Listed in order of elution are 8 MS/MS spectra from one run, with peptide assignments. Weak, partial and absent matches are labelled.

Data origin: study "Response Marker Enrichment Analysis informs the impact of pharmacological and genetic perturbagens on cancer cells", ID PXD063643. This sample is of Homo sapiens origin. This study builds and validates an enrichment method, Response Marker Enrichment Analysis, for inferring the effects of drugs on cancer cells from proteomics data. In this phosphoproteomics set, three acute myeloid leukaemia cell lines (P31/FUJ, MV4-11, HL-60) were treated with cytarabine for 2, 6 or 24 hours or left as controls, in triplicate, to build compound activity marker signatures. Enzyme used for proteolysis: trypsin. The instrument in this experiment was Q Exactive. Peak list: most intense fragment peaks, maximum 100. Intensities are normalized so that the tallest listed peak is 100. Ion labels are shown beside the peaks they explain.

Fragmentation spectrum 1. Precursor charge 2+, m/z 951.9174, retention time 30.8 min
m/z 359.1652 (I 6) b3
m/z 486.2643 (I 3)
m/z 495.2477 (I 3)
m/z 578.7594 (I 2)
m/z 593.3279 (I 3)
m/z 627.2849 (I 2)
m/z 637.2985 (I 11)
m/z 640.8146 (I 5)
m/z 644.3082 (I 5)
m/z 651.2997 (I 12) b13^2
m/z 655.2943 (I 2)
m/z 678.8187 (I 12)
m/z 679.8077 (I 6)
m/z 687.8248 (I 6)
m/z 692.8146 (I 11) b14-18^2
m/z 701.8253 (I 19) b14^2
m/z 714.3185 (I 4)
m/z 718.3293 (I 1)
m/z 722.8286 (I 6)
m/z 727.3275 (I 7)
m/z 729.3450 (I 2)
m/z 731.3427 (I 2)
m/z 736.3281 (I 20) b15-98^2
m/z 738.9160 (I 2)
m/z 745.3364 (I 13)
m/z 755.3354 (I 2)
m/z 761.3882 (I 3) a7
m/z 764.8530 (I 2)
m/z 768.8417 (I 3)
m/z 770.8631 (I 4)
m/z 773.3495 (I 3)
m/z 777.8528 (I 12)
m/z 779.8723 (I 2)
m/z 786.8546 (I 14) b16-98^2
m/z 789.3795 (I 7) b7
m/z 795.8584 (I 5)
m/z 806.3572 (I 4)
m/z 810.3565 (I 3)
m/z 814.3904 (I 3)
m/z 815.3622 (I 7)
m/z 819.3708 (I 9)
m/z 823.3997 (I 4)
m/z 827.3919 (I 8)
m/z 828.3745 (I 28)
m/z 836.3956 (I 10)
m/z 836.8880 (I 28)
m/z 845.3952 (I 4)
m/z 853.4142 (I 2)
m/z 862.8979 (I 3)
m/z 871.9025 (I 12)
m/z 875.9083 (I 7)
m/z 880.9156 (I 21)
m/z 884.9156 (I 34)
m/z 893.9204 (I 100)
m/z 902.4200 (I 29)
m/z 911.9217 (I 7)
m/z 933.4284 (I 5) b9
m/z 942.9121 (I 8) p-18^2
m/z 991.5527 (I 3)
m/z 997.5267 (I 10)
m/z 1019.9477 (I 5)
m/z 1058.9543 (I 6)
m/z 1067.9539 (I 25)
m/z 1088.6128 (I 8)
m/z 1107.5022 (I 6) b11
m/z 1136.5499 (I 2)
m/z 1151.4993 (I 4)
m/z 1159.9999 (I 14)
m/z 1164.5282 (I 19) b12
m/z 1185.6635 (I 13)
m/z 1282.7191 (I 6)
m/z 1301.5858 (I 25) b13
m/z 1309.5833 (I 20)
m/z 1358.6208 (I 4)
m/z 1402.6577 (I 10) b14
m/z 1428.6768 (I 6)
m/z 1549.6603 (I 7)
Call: DSRPSFVGSSSGHTS[Phospho]TTL
Chance of being right: 30%
Competing matches: DSRPSFVGSSSGHTSTT[Phospho]L, probability 25%; DSRPSFVGSSSGHT[Phospho]STTL, probability 25%; DSRPSFVGSSSGHTST[Phospho]TL, probability 20%
Positional isomers that this scan does not fully resolve.

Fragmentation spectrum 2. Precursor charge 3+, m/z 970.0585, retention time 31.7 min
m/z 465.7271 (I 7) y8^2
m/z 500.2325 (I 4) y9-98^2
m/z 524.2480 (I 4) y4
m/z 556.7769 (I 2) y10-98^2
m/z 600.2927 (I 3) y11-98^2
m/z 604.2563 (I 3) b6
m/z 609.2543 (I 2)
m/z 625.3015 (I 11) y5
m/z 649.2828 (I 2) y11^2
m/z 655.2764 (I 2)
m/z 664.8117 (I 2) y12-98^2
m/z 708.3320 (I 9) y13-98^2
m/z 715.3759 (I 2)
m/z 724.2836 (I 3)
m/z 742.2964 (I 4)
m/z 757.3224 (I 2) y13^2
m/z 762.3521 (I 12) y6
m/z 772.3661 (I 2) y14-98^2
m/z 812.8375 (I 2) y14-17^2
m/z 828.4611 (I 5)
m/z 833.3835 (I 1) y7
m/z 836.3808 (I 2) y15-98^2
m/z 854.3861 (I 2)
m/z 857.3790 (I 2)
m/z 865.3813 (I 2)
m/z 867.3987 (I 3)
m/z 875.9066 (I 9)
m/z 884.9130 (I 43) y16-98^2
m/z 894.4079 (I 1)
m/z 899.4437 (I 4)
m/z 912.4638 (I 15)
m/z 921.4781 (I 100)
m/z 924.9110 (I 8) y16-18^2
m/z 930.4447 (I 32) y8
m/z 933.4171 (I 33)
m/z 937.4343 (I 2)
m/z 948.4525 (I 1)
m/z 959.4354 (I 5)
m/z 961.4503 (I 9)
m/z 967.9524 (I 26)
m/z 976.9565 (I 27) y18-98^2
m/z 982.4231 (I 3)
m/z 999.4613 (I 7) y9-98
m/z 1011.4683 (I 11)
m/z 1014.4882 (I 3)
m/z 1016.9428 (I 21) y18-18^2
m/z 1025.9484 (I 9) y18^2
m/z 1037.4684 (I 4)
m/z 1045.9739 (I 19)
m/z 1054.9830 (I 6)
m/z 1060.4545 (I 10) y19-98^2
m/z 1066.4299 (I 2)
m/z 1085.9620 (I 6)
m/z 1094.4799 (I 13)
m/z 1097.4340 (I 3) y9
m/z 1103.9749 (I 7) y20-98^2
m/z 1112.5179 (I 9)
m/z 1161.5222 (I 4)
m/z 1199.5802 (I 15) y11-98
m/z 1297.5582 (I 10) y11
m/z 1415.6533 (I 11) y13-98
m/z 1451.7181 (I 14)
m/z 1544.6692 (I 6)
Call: VDSSTNSS[Phospho]PSPQQSESLS[Phospho]PAHTSDFR
Chance of being right: 90%
Formula: C112H176N34O53P2

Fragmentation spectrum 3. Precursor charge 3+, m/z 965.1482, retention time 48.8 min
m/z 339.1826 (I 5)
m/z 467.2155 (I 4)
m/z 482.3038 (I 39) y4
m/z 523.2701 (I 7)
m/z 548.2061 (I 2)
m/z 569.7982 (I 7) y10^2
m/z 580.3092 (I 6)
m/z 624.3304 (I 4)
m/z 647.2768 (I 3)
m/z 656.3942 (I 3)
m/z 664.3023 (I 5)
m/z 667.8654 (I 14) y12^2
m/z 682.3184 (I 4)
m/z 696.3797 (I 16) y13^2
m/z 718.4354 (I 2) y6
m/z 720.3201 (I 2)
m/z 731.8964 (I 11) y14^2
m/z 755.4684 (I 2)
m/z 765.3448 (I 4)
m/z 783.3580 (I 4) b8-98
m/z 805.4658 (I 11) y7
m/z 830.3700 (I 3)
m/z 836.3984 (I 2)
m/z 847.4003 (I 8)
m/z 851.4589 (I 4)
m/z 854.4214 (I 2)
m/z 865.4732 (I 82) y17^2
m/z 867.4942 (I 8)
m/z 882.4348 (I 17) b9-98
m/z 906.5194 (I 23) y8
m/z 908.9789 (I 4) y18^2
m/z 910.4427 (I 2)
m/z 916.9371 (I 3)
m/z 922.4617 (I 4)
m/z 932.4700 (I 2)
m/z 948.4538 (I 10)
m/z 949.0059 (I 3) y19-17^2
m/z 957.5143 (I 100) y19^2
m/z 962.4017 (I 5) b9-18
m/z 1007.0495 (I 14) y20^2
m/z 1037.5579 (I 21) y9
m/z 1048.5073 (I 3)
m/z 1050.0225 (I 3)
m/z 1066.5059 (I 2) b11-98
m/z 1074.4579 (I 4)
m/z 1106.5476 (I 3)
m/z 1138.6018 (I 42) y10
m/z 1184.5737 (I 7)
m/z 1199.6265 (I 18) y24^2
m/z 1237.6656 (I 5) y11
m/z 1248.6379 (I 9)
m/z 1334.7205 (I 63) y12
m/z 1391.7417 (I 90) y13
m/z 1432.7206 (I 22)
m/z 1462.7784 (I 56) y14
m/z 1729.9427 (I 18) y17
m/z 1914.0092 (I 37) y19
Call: TVQS[Phospho]PNSSVPSPGLAGPVTMTSVHPPIR
Chance of being right: 90%
Competing matches: T[Phospho]VQSPNSSVPSPGLAGPVTMTSVHPPIR, probability 10%
Positional isomers that this scan does not fully resolve.
Formula: C122H202N35O42PS

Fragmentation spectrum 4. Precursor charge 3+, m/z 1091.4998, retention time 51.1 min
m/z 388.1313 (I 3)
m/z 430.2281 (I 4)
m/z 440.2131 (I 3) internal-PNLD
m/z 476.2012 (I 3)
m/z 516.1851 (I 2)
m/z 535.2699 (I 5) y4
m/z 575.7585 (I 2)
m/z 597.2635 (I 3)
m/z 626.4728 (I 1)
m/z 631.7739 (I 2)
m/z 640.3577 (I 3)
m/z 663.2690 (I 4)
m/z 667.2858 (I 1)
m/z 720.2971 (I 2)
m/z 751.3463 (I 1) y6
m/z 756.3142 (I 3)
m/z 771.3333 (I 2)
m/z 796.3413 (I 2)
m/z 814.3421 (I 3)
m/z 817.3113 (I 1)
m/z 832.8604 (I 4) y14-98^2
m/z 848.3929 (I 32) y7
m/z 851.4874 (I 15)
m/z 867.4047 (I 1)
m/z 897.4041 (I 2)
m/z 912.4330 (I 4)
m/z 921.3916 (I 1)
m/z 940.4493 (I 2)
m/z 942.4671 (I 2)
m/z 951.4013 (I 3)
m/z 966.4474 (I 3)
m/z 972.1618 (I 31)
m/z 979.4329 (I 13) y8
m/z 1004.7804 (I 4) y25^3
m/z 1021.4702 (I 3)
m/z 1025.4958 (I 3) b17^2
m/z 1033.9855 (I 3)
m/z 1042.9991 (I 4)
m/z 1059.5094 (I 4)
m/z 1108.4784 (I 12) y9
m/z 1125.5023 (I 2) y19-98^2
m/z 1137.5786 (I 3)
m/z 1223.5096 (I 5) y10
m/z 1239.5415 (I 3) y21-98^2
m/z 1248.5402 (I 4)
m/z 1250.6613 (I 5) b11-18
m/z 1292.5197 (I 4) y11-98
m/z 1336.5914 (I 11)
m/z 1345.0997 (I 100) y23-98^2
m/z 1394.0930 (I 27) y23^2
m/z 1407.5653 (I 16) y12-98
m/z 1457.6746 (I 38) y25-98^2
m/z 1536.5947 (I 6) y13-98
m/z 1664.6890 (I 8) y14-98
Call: IFPKPNLDITEEIKEDS[Phospho]DEMPSEC[Carbamidomethyl]ISR
Chance of being right: 99%
Formula: C136H219N34O53PS2

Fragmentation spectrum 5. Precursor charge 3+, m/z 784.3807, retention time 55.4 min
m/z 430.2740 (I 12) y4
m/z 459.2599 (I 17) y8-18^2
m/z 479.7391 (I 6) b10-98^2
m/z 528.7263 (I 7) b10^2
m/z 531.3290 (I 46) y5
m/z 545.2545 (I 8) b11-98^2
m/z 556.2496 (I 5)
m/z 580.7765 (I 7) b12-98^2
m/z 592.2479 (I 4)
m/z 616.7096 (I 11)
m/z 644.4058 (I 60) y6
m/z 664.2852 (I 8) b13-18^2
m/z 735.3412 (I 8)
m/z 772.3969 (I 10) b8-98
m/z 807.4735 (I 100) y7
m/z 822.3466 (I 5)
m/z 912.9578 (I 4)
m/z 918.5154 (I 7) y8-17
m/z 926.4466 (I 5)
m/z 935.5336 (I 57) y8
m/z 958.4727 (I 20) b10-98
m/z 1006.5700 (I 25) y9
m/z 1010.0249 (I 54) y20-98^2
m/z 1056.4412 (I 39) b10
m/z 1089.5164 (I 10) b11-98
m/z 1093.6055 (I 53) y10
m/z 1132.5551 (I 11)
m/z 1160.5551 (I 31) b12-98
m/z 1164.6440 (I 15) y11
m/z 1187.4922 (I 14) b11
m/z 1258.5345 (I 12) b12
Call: YAGALRAS[Phospho]GEMASAQYITAALR
Chance of being right: 99%
Formula: C98H160N29O34PS

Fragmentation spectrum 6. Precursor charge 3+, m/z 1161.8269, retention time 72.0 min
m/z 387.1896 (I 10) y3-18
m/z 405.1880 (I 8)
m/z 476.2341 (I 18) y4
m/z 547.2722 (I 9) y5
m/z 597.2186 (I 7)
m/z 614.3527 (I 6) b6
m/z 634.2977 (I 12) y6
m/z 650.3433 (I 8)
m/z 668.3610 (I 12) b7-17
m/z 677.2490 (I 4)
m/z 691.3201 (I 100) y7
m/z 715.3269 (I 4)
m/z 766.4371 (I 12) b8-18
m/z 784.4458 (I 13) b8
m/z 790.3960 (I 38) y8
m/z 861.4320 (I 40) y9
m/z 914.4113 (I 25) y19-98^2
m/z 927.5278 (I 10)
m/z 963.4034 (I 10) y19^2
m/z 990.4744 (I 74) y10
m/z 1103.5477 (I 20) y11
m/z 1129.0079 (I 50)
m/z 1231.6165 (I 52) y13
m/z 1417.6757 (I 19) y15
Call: NVLSSLAVYAEDS[Phospho]EPES[Phospho]DGEAGIEAVGSAAEEK
Chance of being right: 70%
Competing matches: NVLSSLAVY[Phospho]AEDSEPES[Phospho]DGEAGIEAVGSAAEEK, probability 20%
Positional isomers that this scan does not fully resolve.

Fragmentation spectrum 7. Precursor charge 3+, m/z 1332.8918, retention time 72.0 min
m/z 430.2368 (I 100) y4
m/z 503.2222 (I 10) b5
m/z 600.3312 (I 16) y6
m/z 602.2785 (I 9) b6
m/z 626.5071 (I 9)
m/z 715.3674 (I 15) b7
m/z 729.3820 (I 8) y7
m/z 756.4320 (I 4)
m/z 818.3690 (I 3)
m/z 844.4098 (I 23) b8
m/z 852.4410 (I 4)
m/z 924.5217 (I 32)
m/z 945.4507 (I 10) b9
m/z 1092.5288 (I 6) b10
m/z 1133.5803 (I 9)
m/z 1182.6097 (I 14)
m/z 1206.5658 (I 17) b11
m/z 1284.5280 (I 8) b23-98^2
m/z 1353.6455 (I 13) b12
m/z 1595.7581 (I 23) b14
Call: RSSGDVLETFNFLENADDS[Phospho]DEDEENDMIEGIPEGK
Chance of being right: 90%
Formula: C162H247N42O72PS

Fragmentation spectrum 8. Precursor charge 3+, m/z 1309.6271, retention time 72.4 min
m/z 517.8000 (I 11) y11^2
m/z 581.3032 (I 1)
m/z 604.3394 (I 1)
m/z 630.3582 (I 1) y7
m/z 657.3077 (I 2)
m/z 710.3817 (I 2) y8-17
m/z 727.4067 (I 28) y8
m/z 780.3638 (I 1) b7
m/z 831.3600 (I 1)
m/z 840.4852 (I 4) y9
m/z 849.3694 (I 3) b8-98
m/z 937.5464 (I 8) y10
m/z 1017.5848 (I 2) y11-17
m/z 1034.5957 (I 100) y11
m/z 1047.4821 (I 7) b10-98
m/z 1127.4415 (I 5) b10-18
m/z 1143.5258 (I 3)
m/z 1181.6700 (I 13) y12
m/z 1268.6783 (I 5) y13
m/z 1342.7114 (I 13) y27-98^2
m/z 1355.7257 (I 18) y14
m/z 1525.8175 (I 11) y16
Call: FTSSQTQS[Phospho]PTPPKPPS[Phospho]PSFELGLSSFPPLPGAAGNLK
Chance of being right: 25%
Competing matches: FTSSQTQSPT[Phospho]PPKPPS[Phospho]PSFELGLSSFPPLPGAAGNLK, probability 10%; FTSSQTQS[Phospho]PT[Phospho]PPKPPSPSFELGLSSFPPLPGAAGNLK, probability 5%; FTS[Phospho]SQTQSPTPPKPPS[Phospho]PSFELGLSSFPPLPGAAGNLK, probability 5%
Positional isomers that this scan does not fully resolve.